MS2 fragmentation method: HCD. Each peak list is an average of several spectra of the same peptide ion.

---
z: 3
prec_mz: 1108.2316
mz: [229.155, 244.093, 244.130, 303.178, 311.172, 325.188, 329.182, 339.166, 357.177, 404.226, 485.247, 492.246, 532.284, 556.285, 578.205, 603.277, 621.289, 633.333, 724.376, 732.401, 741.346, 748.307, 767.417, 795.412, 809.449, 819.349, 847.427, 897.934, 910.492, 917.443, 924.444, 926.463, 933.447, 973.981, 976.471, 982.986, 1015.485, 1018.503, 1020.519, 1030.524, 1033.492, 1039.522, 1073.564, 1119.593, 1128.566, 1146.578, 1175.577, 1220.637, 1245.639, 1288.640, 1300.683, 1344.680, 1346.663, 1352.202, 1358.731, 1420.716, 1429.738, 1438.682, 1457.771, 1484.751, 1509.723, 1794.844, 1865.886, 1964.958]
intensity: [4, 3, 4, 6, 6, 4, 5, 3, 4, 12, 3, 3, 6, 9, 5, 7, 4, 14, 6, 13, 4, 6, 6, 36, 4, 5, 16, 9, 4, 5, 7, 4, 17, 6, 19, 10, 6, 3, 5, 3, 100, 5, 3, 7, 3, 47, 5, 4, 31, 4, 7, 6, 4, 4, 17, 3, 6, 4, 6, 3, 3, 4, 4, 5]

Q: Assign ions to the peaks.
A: 303.178: y3 +GAR | 404.226: y4 +T | 532.284: y5 +Q | 633.333: y6 +T | 732.401: y7 +V | 847.427: y8 +D | 976.471: y9 +E | 1033.492: y10 +G | 1146.578: y11 +L | 1245.639: y12 +V | 1358.731: y13 +L | 244.093: b3 +EGG | 357.177: b4 +I | 621.289: b6 +YT | 1300.683: b12 | 1429.738: b13 +E | 1794.844: b16 +SYD | 897.934: b16²⁺ | 1865.886: b17 +A | 933.447: b17²⁺ | 1964.958: b18 +V | 982.986: b18²⁺ | 1039.522: b19²⁺ +L | 1015.485: y10-H2O | 1128.566: y11-H2O | 339.166: b4-H2O | 603.277: b6-H2O | 924.444: b17-H2O²⁺ | 973.981: b18-H2O²⁺ | 1030.524: b19-H2O²⁺ | 329.182: a4

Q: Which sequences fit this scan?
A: {"EGGIYTPALREIESYDAVLVLGEDVTQTGAR": 0.99}

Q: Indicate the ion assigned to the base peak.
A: Identity of m/z 1033.492: y10 - the last 10 residues (GEDVTQTGAR), charge 1+.

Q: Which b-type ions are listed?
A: b3, b4, b6, b12, b13, b16, b17, b18 and b19.

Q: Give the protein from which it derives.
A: NADH-quinone oxidoreductase subunit G (nuoG, P33602), residues 358 to 388.